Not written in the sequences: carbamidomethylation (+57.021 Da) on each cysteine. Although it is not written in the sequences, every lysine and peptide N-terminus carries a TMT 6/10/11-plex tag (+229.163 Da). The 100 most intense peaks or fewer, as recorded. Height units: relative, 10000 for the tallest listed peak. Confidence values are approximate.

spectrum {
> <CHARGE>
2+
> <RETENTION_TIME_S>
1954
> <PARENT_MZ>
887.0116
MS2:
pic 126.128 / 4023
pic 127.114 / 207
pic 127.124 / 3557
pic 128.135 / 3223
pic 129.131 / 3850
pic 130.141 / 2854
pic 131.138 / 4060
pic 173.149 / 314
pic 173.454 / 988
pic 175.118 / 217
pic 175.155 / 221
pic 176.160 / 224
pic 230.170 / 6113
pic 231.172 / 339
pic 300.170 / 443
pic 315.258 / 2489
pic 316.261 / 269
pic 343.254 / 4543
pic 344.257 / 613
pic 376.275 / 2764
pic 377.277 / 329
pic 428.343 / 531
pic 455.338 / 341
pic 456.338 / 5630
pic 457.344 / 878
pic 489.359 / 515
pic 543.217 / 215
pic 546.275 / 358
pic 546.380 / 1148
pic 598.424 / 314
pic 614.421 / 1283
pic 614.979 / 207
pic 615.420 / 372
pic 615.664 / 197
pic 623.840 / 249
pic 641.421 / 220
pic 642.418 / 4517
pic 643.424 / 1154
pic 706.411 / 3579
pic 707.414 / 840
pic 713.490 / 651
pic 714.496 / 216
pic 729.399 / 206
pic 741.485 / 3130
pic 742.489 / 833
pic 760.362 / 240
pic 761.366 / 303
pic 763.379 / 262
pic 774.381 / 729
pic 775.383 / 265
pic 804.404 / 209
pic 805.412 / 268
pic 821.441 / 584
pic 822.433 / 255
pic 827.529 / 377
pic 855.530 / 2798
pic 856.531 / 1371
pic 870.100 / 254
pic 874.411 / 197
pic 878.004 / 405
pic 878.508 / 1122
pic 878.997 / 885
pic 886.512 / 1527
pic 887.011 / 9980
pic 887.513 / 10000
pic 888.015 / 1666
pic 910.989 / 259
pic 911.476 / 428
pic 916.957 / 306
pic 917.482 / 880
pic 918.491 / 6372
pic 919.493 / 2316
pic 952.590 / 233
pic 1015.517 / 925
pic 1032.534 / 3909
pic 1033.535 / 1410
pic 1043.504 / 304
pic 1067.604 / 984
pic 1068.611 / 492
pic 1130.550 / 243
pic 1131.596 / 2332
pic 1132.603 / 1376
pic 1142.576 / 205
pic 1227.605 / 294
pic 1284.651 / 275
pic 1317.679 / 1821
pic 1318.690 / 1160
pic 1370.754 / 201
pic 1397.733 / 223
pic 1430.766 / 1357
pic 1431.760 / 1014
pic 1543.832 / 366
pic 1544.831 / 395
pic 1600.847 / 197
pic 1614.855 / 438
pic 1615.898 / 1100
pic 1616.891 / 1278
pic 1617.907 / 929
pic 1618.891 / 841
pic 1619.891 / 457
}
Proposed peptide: ILWVNPDCGLK
Estimated confidence: almost certain
Other possibilities: none
Modified residues: only the fixed ones; Chemical formula: C76[13C]8H135N17[15N]2O20S; Theoretical neutral mass: 1772.0061 Da; Error: +1.5 ppm; Share of listed intensity explained: 85%; Bond coverage: 10 of 10; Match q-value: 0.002; Observed mass: 1772.009 Da; Termini: one end was not made by the enzyme; Stretches of unproven order: none
Fragment annotation: reporter ion 126.128, reporter ion 127.124, reporter ion 128.135, reporter ion 129.131, reporter ion 130.141, reporter ion 131.138, cleaved tag 230.170, cleaved tag isotope 231.172, internal LW 300.170, a1 315.258, a1 isotope 316.261, b1 343.254, b1 isotope 344.257, y1 376.275, y1 isotope 377.277, a2 428.343, b2 456.338, b2 isotope 457.344, y2 489.359, y3 546.380, a3 614.421, a3 isotope 615.420, b3 642.418, b3 isotope 643.424, y4 706.411, y4 isotope 707.414, a4 713.490, a4 isotope 714.496, b4 741.485, b4 isotope 742.489, y5-NH3 804.404, y5 821.441, a5 827.529, b5 855.530, b5 isotope 856.531, precursor-H2O 2+ 878.004, precursor 2+ 887.011, precursor 2+ isotope 887.513, precursor 2+ 2nd isotope 888.015, y6 918.491, y6 isotope 919.493, y7 1032.534, y7 isotope 1033.535, b7 1067.604, b7 isotope 1068.611, y8 1131.596, y8 isotope 1132.603, b9 1284.651, y9 1317.679, y9 isotope 1318.690, b10 1397.733, y10 1430.766, y10 isotope 1431.760

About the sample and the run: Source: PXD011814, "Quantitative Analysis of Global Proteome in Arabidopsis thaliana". Material from Arabidopsis thaliana was analysed. Digest: trypsin. MS/MS on Q Exactive, fragmentation by HCD.